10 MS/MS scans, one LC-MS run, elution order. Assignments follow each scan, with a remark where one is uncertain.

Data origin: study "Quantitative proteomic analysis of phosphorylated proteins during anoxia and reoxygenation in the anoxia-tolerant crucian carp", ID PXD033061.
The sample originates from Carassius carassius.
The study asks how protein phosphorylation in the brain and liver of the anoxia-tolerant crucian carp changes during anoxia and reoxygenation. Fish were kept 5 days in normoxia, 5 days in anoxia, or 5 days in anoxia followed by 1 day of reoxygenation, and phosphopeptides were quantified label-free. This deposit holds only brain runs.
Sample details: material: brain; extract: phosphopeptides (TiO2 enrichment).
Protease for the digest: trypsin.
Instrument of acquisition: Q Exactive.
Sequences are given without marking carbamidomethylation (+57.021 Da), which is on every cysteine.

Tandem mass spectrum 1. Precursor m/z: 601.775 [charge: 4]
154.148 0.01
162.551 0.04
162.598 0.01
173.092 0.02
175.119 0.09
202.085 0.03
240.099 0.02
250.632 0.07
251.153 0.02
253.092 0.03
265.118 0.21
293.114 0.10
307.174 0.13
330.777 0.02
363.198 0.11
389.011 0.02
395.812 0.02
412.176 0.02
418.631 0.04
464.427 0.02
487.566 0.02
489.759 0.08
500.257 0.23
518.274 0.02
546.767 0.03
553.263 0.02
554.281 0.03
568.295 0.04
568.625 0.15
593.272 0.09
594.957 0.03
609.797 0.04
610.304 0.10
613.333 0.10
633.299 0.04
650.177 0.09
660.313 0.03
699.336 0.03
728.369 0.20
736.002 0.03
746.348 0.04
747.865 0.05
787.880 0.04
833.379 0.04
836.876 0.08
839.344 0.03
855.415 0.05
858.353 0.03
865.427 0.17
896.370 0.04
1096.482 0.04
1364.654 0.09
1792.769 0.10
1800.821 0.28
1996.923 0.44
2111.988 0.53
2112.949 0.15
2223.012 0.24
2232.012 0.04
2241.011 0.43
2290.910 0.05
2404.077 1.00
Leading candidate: YEDCKSKEEQELHDIHSTR (99%)
Monoisotopic mass: 2403.0761 Da
Interpreted peaks:
154.148 0.01 <unassigned>
162.551 0.04 <unassigned>
162.598 0.01 <unassigned>
173.092 0.02 <unassigned>
175.119 0.09 <y1>
202.085 0.03 <unassigned>
240.099 0.02 <unassigned>
250.632 0.07 <y4(2+)>
251.153 0.02 <unassigned>
253.092 0.03 <HD internal>
265.118 0.21 <a2>
293.114 0.10 <b2>
307.174 0.13 <y5(2+)>
330.777 0.02 <unassigned>
363.198 0.11 <y3>
389.011 0.02 <unassigned>
395.812 0.02 <unassigned>
412.176 0.02 <unassigned>
418.631 0.04 <unassigned>
464.427 0.02 <unassigned>
487.566 0.02 <unassigned>
489.759 0.08 <y8(2+)>
500.257 0.23 <y4>
518.274 0.02 <unassigned>
546.767 0.03 <unassigned>
553.263 0.02 <unassigned>
554.281 0.03 <y9(2+)>
568.295 0.04 <unassigned>
568.625 0.15 <unassigned>
593.272 0.09 <unassigned>
594.957 0.03 <unassigned>
609.797 0.04 <y10-17(2+)>
610.304 0.10 <unassigned>
613.333 0.10 <unassigned>
633.299 0.04 <unassigned>
650.177 0.09 <unassigned>
660.313 0.03 <unassigned>
699.336 0.03 <unassigned>
728.369 0.20 <y6>
736.002 0.03 <unassigned>
746.348 0.04 <unassigned>
747.865 0.05 <unassigned>
787.880 0.04 <unassigned>
833.379 0.04 <unassigned>
836.876 0.08 <unassigned>
839.344 0.03 <unassigned>
855.415 0.05 <unassigned>
858.353 0.03 <unassigned>
865.427 0.17 <y7>
896.370 0.04 <b14(2+)>
1096.482 0.04 <unassigned>
1364.654 0.09 <y11>
1792.769 0.10 <unassigned>
1800.821 0.28 <unassigned>
1996.923 0.44 <unassigned>
2111.988 0.53 <y17>
2112.949 0.15 <unassigned>
2223.012 0.24 <y18-18>
2232.012 0.04 <unassigned>
2241.011 0.43 <y18>
2290.910 0.05 <unassigned>
2404.077 1.00 <precursor>

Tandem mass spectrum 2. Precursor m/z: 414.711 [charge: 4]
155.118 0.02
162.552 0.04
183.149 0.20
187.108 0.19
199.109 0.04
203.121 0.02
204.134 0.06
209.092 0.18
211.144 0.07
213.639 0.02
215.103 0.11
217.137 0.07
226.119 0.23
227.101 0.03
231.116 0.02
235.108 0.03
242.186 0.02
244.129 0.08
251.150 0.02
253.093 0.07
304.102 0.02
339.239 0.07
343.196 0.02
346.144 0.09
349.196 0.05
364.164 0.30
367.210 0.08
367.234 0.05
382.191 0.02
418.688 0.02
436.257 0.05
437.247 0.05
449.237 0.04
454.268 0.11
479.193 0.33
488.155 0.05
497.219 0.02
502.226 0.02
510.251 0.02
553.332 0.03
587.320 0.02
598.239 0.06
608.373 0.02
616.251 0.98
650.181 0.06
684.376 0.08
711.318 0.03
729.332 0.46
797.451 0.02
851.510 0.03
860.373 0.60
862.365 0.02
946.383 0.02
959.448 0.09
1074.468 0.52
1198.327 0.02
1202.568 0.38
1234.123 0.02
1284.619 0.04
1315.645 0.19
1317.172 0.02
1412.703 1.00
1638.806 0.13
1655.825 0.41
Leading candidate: DKPLKDVMIHDCGK (99%)
Monoisotopic mass: 1654.8171 Da
Interpreted peaks:
155.118 0.02 <unassigned>
162.552 0.04 <unassigned>
183.149 0.20 <PL-28 internal>
187.108 0.19 <y2-17>
199.109 0.04 <unassigned>
203.121 0.02 <VM-28 internal>
204.134 0.06 <y2>
209.092 0.18 <unassigned>
211.144 0.07 <PL internal>
213.639 0.02 <unassigned>
215.103 0.11 <DV internal>
217.137 0.07 <unassigned>
226.119 0.23 <b2-18>
227.101 0.03 <b2-17>
231.116 0.02 <VM internal>
235.108 0.03 <unassigned>
242.186 0.02 <LK internal>
244.129 0.08 <b2>
251.150 0.02 <IH internal>
253.093 0.07 <HD internal>
304.102 0.02 <unassigned>
339.239 0.07 <KPL internal>
343.196 0.02 <KDV internal>
346.144 0.09 <DVM internal>
349.196 0.05 <b6(2+)>
364.164 0.30 <y3>
367.210 0.08 <unassigned>
367.234 0.05 <unassigned>
382.191 0.02 <MIH internal>
418.688 0.02 <unassigned>
436.257 0.05 <b4-18>
437.247 0.05 <unassigned>
449.237 0.04 <unassigned>
454.268 0.11 <b4>
479.193 0.33 <y4>
488.155 0.05 <unassigned>
497.219 0.02 <MIHD internal>
502.226 0.02 <unassigned>
510.251 0.02 <unassigned>
553.332 0.03 <PLKDV internal>
587.320 0.02 <unassigned>
598.239 0.06 <y5-18>
608.373 0.02 <unassigned>
616.251 0.98 <y5>
650.181 0.06 <unassigned>
684.376 0.08 <PLKDVM internal>
711.318 0.03 <y6-18>
729.332 0.46 <y6>
797.451 0.02 <unassigned>
851.510 0.03 <unassigned>
860.373 0.60 <y7>
862.365 0.02 <unassigned>
946.383 0.02 <unassigned>
959.448 0.09 <y8>
1074.468 0.52 <y9>
1198.327 0.02 <unassigned>
1202.568 0.38 <y10>
1234.123 0.02 <unassigned>
1284.619 0.04 <unassigned>
1315.645 0.19 <y11>
1317.172 0.02 <unassigned>
1412.703 1.00 <y12>
1638.806 0.13 <unassigned>
1655.825 0.41 <precursor>

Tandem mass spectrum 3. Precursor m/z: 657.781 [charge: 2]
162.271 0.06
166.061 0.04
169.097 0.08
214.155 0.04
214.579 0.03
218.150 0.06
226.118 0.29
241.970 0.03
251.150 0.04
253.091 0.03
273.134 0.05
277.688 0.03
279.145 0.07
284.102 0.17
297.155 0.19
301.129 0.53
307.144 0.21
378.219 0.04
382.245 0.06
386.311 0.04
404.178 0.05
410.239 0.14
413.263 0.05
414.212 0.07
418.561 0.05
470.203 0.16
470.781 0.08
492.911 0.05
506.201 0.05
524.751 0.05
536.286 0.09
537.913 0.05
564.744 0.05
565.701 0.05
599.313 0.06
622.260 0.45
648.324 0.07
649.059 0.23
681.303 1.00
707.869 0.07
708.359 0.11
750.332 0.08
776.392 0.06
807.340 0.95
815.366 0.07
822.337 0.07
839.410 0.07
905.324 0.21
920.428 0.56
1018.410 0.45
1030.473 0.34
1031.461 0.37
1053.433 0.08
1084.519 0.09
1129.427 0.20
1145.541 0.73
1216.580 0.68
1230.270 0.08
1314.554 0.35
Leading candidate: APQLGS[Phospho]PNYCK (99%)
Monoisotopic mass: 1313.5475 Da
Interpreted peaks:
162.271 0.06 <unassigned>
166.061 0.04 <unassigned>
169.097 0.08 <b2>
214.155 0.04 <unassigned>
214.579 0.03 <unassigned>
218.150 0.06 <unassigned>
226.118 0.29 <PQ internal>
241.970 0.03 <unassigned>
251.150 0.04 <unassigned>
253.091 0.03 <unassigned>
273.134 0.05 <unassigned>
277.688 0.03 <unassigned>
279.145 0.07 <b3-18>
284.102 0.17 <unassigned>
297.155 0.19 <b3>
301.129 0.53 <unassigned>
307.144 0.21 <y2>
378.219 0.04 <unassigned>
382.245 0.06 <a4>
386.311 0.04 <unassigned>
404.178 0.05 <y7-98(2+)>
410.239 0.14 <b4>
413.263 0.05 <unassigned>
414.212 0.07 <unassigned>
418.561 0.05 <unassigned>
470.203 0.16 <y3>
470.781 0.08 <unassigned>
492.911 0.05 <unassigned>
506.201 0.05 <unassigned>
524.751 0.05 <y9-98(2+)>
536.286 0.09 <b6-98>
537.913 0.05 <unassigned>
564.744 0.05 <unassigned>
565.701 0.05 <unassigned>
599.313 0.06 <unassigned>
622.260 0.45 <y10(2+)>
648.324 0.07 <unassigned>
649.059 0.23 <unassigned>
681.303 1.00 <y5>
707.869 0.07 <unassigned>
708.359 0.11 <unassigned>
750.332 0.08 <y6-98>
776.392 0.06 <unassigned>
807.340 0.95 <y7-98>
815.366 0.07 <unassigned>
822.337 0.07 <unassigned>
839.410 0.07 <unassigned>
905.324 0.21 <y7>
920.428 0.56 <y8-98>
1018.410 0.45 <y8>
1030.473 0.34 <unassigned>
1031.461 0.37 <unassigned>
1053.433 0.08 <unassigned>
1084.519 0.09 <unassigned>
1129.427 0.20 <y9-17>
1145.541 0.73 <y10-98>
1216.580 0.68 <unassigned>
1230.270 0.08 <unassigned>
1314.554 0.35 <precursor>

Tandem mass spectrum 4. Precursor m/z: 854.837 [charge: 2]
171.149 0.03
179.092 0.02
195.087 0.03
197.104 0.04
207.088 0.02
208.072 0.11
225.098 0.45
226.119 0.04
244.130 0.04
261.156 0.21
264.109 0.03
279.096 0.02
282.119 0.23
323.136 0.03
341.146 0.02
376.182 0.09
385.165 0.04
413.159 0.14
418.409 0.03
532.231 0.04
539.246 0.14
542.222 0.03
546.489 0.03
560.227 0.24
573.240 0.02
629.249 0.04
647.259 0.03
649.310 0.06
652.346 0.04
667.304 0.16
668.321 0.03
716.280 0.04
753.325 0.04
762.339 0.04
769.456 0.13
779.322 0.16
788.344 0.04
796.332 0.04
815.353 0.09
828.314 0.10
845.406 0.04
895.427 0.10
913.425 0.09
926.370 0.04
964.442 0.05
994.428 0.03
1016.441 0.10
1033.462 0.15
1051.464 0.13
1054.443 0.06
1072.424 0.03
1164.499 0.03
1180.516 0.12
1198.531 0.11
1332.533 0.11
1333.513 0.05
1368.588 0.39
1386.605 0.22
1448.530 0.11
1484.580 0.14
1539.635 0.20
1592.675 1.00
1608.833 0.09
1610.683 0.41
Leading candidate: SHGMFSS[Phospho]VEGAYDNK (95%)
Monoisotopic mass: 1707.6600 Da
Interpreted peaks:
171.149 0.03 <unassigned>
179.092 0.02 <unassigned>
195.087 0.03 <HG internal>
197.104 0.04 <a2>
207.088 0.02 <b2-18>
208.072 0.11 <unassigned>
225.098 0.45 <b2>
226.119 0.04 <unassigned>
244.130 0.04 <y2-17>
261.156 0.21 <y2>
264.109 0.03 <b3-18>
279.096 0.02 <YD internal>
282.119 0.23 <b3>
323.136 0.03 <unassigned>
341.146 0.02 <unassigned>
376.182 0.09 <y3>
385.165 0.04 <a4>
413.159 0.14 <b4>
418.409 0.03 <unassigned>
532.231 0.04 <a5>
539.246 0.14 <y4>
542.222 0.03 <b5-18>
546.489 0.03 <unassigned>
560.227 0.24 <b5>
573.240 0.02 <unassigned>
629.249 0.04 <b6-18>
647.259 0.03 <b6>
649.310 0.06 <unassigned>
652.346 0.04 <unassigned>
667.304 0.16 <y6>
668.321 0.03 <unassigned>
716.280 0.04 <b7-98>
753.325 0.04 <unassigned>
762.339 0.04 <y14-98(2+)>
769.456 0.13 <unassigned>
779.322 0.16 <y7-17>
788.344 0.04 <unassigned>
796.332 0.04 <unassigned>
815.353 0.09 <b8-98>
828.314 0.10 <unassigned>
845.406 0.04 <unassigned>
895.427 0.10 <unassigned>
913.425 0.09 <unassigned>
926.370 0.04 <unassigned>
964.442 0.05 <y9-98>
994.428 0.03 <unassigned>
1016.441 0.10 <unassigned>
1033.462 0.15 <unassigned>
1051.464 0.13 <y10-98>
1054.443 0.06 <unassigned>
1072.424 0.03 <unassigned>
1164.499 0.03 <unassigned>
1180.516 0.12 <unassigned>
1198.531 0.11 <y11-98>
1332.533 0.11 <unassigned>
1333.513 0.05 <unassigned>
1368.588 0.39 <unassigned>
1386.605 0.22 <y13-98>
1448.530 0.11 <b13>
1484.580 0.14 <y13>
1539.635 0.20 <unassigned>
1592.675 1.00 <unassigned>
1608.833 0.09 <unassigned>
1610.683 0.41 <unassigned>

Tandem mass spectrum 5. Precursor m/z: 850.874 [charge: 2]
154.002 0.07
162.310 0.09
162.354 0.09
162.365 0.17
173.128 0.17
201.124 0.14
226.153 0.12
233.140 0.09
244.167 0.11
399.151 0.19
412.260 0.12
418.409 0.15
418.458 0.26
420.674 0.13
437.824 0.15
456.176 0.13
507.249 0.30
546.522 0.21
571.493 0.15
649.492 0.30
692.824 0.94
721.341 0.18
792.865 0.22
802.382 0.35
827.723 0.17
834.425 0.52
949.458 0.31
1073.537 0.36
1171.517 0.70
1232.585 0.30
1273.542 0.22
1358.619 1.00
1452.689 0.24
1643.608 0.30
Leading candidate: TVTS[Phospho]PDADLDVSTGSR (75%) / TVT[Phospho]SPDADLDVSTGSR (15%)
Interpreted peaks (first sequence):
154.002 0.07 <unassigned>
162.310 0.09 <unassigned>
162.354 0.09 <unassigned>
162.365 0.17 <unassigned>
173.128 0.17 <a2>
201.124 0.14 <b2>
226.153 0.12 <unassigned>
233.140 0.09 <unassigned>
244.167 0.11 <unassigned>
399.151 0.19 <PDAD internal>
412.260 0.12 <unassigned>
418.409 0.15 <unassigned>
418.458 0.26 <unassigned>
420.674 0.13 <unassigned>
437.824 0.15 <unassigned>
456.176 0.13 <unassigned>
507.249 0.30 <y5>
546.522 0.21 <unassigned>
571.493 0.15 <unassigned>
649.492 0.30 <unassigned>
692.824 0.94 <unassigned>
721.341 0.18 <y7>
792.865 0.22 <unassigned>
802.382 0.35 <unassigned>
827.723 0.17 <unassigned>
834.425 0.52 <y8>
949.458 0.31 <y9>
1073.537 0.36 <unassigned>
1171.517 0.70 <unassigned>
1232.585 0.30 <y12>
1273.542 0.22 <unassigned>
1358.619 1.00 <unassigned>
1452.689 0.24 <unassigned>
1643.608 0.30 <unassigned>

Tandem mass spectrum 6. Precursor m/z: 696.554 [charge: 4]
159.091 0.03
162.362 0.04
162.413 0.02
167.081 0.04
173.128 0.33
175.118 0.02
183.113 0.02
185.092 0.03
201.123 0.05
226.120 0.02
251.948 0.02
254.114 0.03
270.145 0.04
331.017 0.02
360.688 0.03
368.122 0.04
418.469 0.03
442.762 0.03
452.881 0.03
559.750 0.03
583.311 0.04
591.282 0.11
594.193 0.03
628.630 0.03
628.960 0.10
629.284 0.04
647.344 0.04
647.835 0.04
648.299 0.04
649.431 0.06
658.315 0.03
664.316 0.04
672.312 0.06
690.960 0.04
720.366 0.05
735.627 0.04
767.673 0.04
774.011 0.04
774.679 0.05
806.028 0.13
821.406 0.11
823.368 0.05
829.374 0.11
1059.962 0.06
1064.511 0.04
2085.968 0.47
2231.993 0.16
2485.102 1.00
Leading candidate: SIS[Phospho]PSLEEQNHNADSSWTHYSSVK (85%)
Monoisotopic mass: 2782.1872 Da
Interpreted peaks:
159.091 0.03 <immonium W>
162.362 0.04 <unassigned>
162.413 0.02 <unassigned>
167.081 0.04 <PS-18 internal>
173.128 0.33 <a2>
175.118 0.02 <unassigned>
183.113 0.02 <b2-18>
185.092 0.03 <PS internal>
201.123 0.05 <b2>
226.120 0.02 <unassigned>
251.948 0.02 <unassigned>
254.114 0.03 <unassigned>
270.145 0.04 <b3-98>
331.017 0.02 <unassigned>
360.688 0.03 <y6(2+)>
368.122 0.04 <b3>
418.469 0.03 <unassigned>
442.762 0.03 <unassigned>
452.881 0.03 <unassigned>
559.750 0.03 <unassigned>
583.311 0.04 <y5>
591.282 0.11 <y10(2+)>
594.193 0.03 <unassigned>
628.630 0.03 <unassigned>
628.960 0.10 <unassigned>
629.284 0.04 <unassigned>
647.344 0.04 <unassigned>
647.835 0.04 <unassigned>
648.299 0.04 <unassigned>
649.431 0.06 <unassigned>
658.315 0.03 <unassigned>
664.316 0.04 <unassigned>
672.312 0.06 <unassigned>
690.960 0.04 <unassigned>
720.366 0.05 <y6>
735.627 0.04 <unassigned>
767.673 0.04 <unassigned>
774.011 0.04 <unassigned>
774.679 0.05 <unassigned>
806.028 0.13 <y21(3+)>
821.406 0.11 <y7>
823.368 0.05 <unassigned>
829.374 0.11 <unassigned>
1059.962 0.06 <y18(2+)>
1064.511 0.04 <unassigned>
2085.968 0.47 <unassigned>
2231.993 0.16 <y19>
2485.102 1.00 <y22-98>

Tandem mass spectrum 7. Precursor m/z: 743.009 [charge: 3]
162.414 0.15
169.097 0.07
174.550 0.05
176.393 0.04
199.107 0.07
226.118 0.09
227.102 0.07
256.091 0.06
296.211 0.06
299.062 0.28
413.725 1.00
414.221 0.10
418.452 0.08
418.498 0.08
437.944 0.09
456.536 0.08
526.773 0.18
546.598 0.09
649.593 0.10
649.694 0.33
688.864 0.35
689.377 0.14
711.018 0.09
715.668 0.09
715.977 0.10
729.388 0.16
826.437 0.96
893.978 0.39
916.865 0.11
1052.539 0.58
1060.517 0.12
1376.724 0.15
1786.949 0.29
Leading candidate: DKCPS[Phospho]PPIAEPEPPQLSER (60%)
Interpreted peaks:
162.414 0.15 <unassigned>
169.097 0.07 <unassigned>
174.550 0.05 <unassigned>
176.393 0.04 <unassigned>
199.107 0.07 <unassigned>
226.118 0.09 <b2-18>
227.102 0.07 <b2-17>
256.091 0.06 <unassigned>
296.211 0.06 <unassigned>
299.062 0.28 <unassigned>
413.725 1.00 <y7(2+)>
414.221 0.10 <unassigned>
418.452 0.08 <unassigned>
418.498 0.08 <unassigned>
437.944 0.09 <unassigned>
456.536 0.08 <unassigned>
526.773 0.18 <y9(2+)>
546.598 0.09 <unassigned>
649.593 0.10 <unassigned>
649.694 0.33 <unassigned>
688.864 0.35 <unassigned>
689.377 0.14 <unassigned>
711.018 0.09 <unassigned>
715.668 0.09 <unassigned>
715.977 0.10 <unassigned>
729.388 0.16 <y6>
826.437 0.96 <y7>
893.978 0.39 <unassigned>
916.865 0.11 <unassigned>
1052.539 0.58 <y9>
1060.517 0.12 <unassigned>
1376.724 0.15 <unassigned>
1786.949 0.29 <unassigned>

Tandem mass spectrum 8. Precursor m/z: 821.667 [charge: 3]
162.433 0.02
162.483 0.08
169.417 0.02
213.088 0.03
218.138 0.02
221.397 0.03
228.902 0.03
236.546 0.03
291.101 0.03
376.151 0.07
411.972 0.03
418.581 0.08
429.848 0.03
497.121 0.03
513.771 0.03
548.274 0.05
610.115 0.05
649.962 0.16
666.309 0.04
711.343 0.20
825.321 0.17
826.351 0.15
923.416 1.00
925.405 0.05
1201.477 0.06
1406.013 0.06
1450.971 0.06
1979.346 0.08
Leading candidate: S[Phospho]LGPDDEEPYDLEPDYSTANR (45%) / SLGPDDEEPY[Phospho]DLEPDYSTANR (10%)
Interpreted peaks (first sequence):
162.433 0.02 <unassigned>
162.483 0.08 <unassigned>
169.417 0.02 <unassigned>
213.088 0.03 <PD internal>
218.138 0.02 <unassigned>
221.397 0.03 <unassigned>
228.902 0.03 <unassigned>
236.546 0.03 <unassigned>
291.101 0.03 <unassigned>
376.151 0.07 <PYD internal>
411.972 0.03 <unassigned>
418.581 0.08 <unassigned>
429.848 0.03 <unassigned>
497.121 0.03 <unassigned>
513.771 0.03 <unassigned>
548.274 0.05 <y5>
610.115 0.05 <unassigned>
649.962 0.16 <unassigned>
666.309 0.04 <unassigned>
711.343 0.20 <y6>
825.321 0.17 <b8-98>
826.351 0.15 <y14-18(2+)>
923.416 1.00 <y8>
925.405 0.05 <unassigned>
1201.477 0.06 <unassigned>
1406.013 0.06 <unassigned>
1450.971 0.06 <unassigned>
1979.346 0.08 <unassigned>

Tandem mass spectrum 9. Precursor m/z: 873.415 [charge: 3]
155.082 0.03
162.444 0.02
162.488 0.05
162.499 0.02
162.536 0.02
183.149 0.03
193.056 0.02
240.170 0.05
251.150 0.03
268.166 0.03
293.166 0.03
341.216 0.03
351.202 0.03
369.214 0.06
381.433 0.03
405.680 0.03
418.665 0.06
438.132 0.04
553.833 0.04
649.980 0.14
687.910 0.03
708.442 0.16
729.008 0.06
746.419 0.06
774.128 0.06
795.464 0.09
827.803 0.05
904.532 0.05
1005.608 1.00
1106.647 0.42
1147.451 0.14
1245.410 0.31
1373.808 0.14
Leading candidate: [Acetyl]-AT[Phospho]PS[Phospho]PAKSMGDPGITPLSPTHILK (25%) / [Acetyl]-ATPS[Phospho]PAKS[Phospho]MGDPGITPLSPTHILK (20%) / [Acetyl]-AT[Phospho]PSPAKS[Phospho]MGDPGITPLSPTHILK (15%)
Interpreted peaks (first sequence):
155.082 0.03 <PG internal>
162.444 0.02 <unassigned>
162.488 0.05 <unassigned>
162.499 0.02 <unassigned>
162.536 0.02 <unassigned>
183.149 0.03 <unassigned>
193.056 0.02 <unassigned>
240.170 0.05 <unassigned>
251.150 0.03 <HI internal>
268.166 0.03 <PGI internal>
293.166 0.03 <unassigned>
341.216 0.03 <unassigned>
351.202 0.03 <unassigned>
369.214 0.06 <PGIT internal>
381.433 0.03 <unassigned>
405.680 0.03 <unassigned>
418.665 0.06 <unassigned>
438.132 0.04 <unassigned>
553.833 0.04 <y10(2+)>
649.980 0.14 <unassigned>
687.910 0.03 <unassigned>
708.442 0.16 <y6>
729.008 0.06 <unassigned>
746.419 0.06 <unassigned>
774.128 0.06 <unassigned>
795.464 0.09 <y7>
827.803 0.05 <unassigned>
904.532 0.05 <unassigned>
1005.608 1.00 <y9>
1106.647 0.42 <y10>
1147.451 0.14 <b11-98>
1245.410 0.31 <b11>
1373.808 0.14 <y13>

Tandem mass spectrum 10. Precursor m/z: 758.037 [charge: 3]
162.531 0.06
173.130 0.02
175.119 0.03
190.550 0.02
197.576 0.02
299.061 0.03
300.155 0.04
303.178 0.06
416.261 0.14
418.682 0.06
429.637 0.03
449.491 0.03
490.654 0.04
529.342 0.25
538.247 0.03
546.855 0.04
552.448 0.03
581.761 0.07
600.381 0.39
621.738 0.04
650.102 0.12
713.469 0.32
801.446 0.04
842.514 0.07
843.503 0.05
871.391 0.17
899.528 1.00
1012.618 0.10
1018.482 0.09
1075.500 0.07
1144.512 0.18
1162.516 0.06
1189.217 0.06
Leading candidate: S[Phospho]LSRDGASDFGSLGELALLQR (40%) / SLSRDGAS[Phospho]DFGSLGELALLQR (30%) / SLS[Phospho]RDGASDFGSLGELALLQR (25%)
Interpreted peaks (first sequence):
162.531 0.06 <unassigned>
173.130 0.02 <unassigned>
175.119 0.03 <y1>
190.550 0.02 <unassigned>
197.576 0.02 <unassigned>
299.061 0.03 <unassigned>
300.155 0.04 <LGE internal>
303.178 0.06 <y2>
416.261 0.14 <y3>
418.682 0.06 <unassigned>
429.637 0.03 <unassigned>
449.491 0.03 <unassigned>
490.654 0.04 <unassigned>
529.342 0.25 <y4>
538.247 0.03 <b11-98(2+)>
546.855 0.04 <unassigned>
552.448 0.03 <unassigned>
581.761 0.07 <b12-98(2+)>
600.381 0.39 <y5>
621.738 0.04 <b12-18(2+)>
650.102 0.12 <unassigned>
713.469 0.32 <y6>
801.446 0.04 <unassigned>
842.514 0.07 <y7>
843.503 0.05 <unassigned>
871.391 0.17 <b9-98>
899.528 1.00 <y8>
1012.618 0.10 <y9>
1018.482 0.09 <unassigned>
1075.500 0.07 <unassigned>
1144.512 0.18 <unassigned>
1162.516 0.06 <b12-98>
1189.217 0.06 <unassigned>